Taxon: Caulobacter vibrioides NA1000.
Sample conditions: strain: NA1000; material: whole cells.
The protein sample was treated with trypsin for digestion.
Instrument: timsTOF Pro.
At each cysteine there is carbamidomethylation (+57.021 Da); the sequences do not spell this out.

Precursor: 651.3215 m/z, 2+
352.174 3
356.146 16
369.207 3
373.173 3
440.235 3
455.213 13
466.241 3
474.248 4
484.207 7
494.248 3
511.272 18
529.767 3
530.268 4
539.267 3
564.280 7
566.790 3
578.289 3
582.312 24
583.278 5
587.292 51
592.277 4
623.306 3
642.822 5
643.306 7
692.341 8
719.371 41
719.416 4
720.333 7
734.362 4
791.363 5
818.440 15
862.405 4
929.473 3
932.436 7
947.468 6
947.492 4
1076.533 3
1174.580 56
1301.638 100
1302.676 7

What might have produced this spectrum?
GAPEEVHAAAHGR 0.99

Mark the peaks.
y4 (440.235) | y5 (511.272) | y6 (582.312) | y7 (719.371) | y8 (818.440) | y9 (947.492) | y9++ (474.248) | y10 (1076.533) | y11++ (587.292) | b5 (484.207) | b6 (583.278) | b7 (720.333) | b8 (791.363) | b9 (862.405) | y3-NH3 (352.174) | y5-NH3 (494.248) | y9-H2O (929.473) | y10-H2O++ (529.767) | y11-H2O++ (578.289) | a7 (692.341) | prec (1301.638) | internal PEE (356.146) | internal PEEV (455.213) | internal PEEVH (592.277)

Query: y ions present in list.
y4, y5, y6, y7, y8, y9, y10 and y11.

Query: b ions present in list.
b5, b6, b7, b8 and b9.